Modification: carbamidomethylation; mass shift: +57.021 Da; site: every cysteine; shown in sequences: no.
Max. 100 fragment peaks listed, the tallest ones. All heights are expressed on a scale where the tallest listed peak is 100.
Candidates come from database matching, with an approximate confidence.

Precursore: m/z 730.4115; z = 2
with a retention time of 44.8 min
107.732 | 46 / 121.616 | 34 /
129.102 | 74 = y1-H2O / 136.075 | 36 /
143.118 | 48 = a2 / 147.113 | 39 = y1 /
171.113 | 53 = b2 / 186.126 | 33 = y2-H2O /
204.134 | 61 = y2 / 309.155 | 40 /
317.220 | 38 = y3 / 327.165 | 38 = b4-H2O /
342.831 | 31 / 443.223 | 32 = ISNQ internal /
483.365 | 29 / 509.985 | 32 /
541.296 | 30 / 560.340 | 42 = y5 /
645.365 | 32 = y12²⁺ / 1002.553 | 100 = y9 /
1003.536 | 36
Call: GLSSISNQIKDLGK, probability 0.90
Theoretical neutral mass: 1458.8042 Da
Precursor error: +2.9 ppm
Share of listed intensity explained: 65%
Cleavages seen: 6 of 13
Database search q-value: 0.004
Source protein: Acetyltransferase component of pyruvate dehydrogenase complex (ASPBRDRAFT_42030, A0A1L9UKU3)
Position in protein: 366-379
Protein's organism: Aspergillus brasiliensis
Neutral mass: 1458.808 Da
Order taken from the database: G1-L2, S3-I5, S6-I9, K10-D11

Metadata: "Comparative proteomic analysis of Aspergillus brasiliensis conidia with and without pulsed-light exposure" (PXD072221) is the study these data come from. Sample source (organism): Aspergillus brasiliensis CBS 101740. Sample conditions: strain: CBS 101740; material: conidia; treatment: pulsed light; dose: 1.24 J/cm2. Enzymatic digestion was performed using trypsin. What were the spectra measured on? Q Exactive HF.